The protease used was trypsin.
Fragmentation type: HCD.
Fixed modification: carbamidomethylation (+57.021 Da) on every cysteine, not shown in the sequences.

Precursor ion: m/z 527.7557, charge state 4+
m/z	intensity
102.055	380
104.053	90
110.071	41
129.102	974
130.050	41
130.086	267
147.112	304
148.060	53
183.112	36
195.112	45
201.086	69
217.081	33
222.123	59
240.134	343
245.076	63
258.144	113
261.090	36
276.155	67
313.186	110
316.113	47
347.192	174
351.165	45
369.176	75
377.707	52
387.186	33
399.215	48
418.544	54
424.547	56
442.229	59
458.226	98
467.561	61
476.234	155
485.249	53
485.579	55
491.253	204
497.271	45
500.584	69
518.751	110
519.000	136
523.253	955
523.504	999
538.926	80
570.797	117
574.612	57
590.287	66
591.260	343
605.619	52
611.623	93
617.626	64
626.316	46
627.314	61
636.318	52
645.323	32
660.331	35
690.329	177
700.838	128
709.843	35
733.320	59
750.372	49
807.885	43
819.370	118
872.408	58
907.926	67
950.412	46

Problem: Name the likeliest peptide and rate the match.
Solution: EKEKKEEEKMEVDEAEK [99%]

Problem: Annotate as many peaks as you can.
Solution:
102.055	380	a1
104.053	90	imm. M
110.071	41	unassigned
129.102	974	y1-H2O
130.050	41	unassigned
130.086	267	y1-NH3
147.112	304	y1
148.060	53	unassigned
183.112	36	unassigned
195.112	45	unassigned
201.086	69	int EA
217.081	33	int DE-CO
222.123	59	unassigned
240.134	343	b2-H2O
245.076	63	int DE
258.144	113	b2
261.090	36	int ME
276.155	67	y2
313.186	110	b5-H2O++
316.113	47	int DEA
347.192	174	y3
351.165	45	unassigned
369.176	75	b3-H2O
377.707	52	b6-H2O++
387.186	33	b3
399.215	48	unassigned
418.544	54	unassigned
424.547	56	unassigned
442.229	59	b7-H2O++
458.226	98	y4-H2O
467.561	61	unassigned
476.234	155	y4
485.249	53	unassigned
485.579	55	unassigned
491.253	204	unassigned
497.271	45	b4-H2O
500.584	69	unassigned
518.751	110	unassigned
519.000	136	unassigned
523.253	955	p-H2O++++
523.504	999	p-NH3++++
538.926	80	unassigned
570.797	117	b9-H2O++
574.612	57	y14+++
590.287	66	unassigned
591.260	343	y5
605.619	52	unassigned
611.623	93	b15+++
617.626	64	y15+++
626.316	46	unassigned
627.314	61	unassigned
636.318	52	b10-H2O++
645.323	32	b10++
660.331	35	y16+++
690.329	177	y6
700.838	128	b11-H2O++
709.843	35	b11++
733.320	59	y12++
750.372	49	b12-H2O++
807.885	43	b13-H2O++
819.370	118	y7
872.408	58	b14-H2O++
907.926	67	b15-H2O++
950.412	46	y8

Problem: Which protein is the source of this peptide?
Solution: 26S proteasome non-ATPase regulatory subunit 1 (PSMD1, Q99460), residues 845 to 861.

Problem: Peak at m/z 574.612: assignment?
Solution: That's y14+++ at m/z 574.612, in other words the last 14 residues (KKEEEKMEVDEAEK), charge 3+.

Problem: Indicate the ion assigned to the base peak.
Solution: m/z 523.504 corresponds to p-NH3++++, i.e. the whole peptide after loss of ammonia.

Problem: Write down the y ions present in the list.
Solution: y1, y2, y3, y4, y5, y6, y7, y8, y12, y14, y15 and y16.